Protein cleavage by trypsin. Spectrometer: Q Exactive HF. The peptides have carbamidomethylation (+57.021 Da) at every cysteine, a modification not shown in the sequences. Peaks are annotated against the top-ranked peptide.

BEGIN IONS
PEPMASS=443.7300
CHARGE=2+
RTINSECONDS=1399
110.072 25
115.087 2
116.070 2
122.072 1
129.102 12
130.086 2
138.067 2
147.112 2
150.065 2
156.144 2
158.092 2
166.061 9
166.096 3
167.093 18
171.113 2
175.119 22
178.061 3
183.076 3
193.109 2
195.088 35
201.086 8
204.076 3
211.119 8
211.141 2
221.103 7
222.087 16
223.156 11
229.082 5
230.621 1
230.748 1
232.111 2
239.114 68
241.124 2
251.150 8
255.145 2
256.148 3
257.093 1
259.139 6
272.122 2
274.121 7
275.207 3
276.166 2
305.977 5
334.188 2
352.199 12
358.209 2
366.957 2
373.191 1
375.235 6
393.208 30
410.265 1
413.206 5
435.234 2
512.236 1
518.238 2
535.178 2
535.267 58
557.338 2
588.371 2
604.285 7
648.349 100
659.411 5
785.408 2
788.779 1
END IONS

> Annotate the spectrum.
175.119 y1 +R, 276.166 y2 +T, 375.235 y3 +V, 535.267 y4 +C, 648.349 y5 +I, 785.408 y6 +H, 393.208 y6(2+), 239.114 b2 +TH, 352.199 b3 +I, 158.092 y1-NH3, 259.139 y2-NH3, 358.209 y3-NH3, 518.238 y4-NH3, 221.103 b2-H2O, 334.188 b3-H2O, 211.119 a2, 223.156 internal HI-CO, 251.150 internal HI, 274.121 internal IC, 373.191 internal ICV, 110.072 imm H

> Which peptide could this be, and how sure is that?
THICVTR, probability 0.99

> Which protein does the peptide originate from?
Long-chain specific acyl-CoA dehydrogenase, mitochondrial (ACADL, P28330), residues 339 to 345.

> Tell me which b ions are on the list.
b2 and b3.